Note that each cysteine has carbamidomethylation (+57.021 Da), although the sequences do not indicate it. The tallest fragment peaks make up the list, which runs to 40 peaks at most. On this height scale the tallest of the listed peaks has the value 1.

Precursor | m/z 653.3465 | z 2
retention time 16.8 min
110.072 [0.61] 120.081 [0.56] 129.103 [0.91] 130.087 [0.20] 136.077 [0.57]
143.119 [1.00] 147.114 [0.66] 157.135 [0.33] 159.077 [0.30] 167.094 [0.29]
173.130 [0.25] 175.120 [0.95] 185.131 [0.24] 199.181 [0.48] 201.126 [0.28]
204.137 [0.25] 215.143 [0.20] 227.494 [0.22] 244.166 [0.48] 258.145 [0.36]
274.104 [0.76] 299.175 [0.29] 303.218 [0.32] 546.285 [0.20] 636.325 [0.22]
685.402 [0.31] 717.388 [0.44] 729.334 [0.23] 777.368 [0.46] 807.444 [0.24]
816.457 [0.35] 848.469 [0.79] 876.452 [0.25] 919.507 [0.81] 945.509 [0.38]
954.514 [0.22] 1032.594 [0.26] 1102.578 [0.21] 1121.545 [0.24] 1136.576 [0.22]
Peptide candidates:
1) SGELAYLRPDGK | 99%
Modified residues: none
Explained intensity: 35%
Observed mass: 1304.678 Da
Order taken from the database: S1-E3, L7-D10
Labelled peaks: [(129.103, "y1-H2O"), (130.087, "y1-NH3"), (136.077, "Y immonium"), (147.114, "y1"), (204.137, "y2"), (274.104, "b3"), (685.402, "y6"), (848.469, "y7"), (919.507, "y8"), (1032.594, "y9"), (1102.578, "b10")]

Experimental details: Digestion protease: trypsin. Spectra were acquired by HCD fragmentation; the instrument was Q Exactive HF.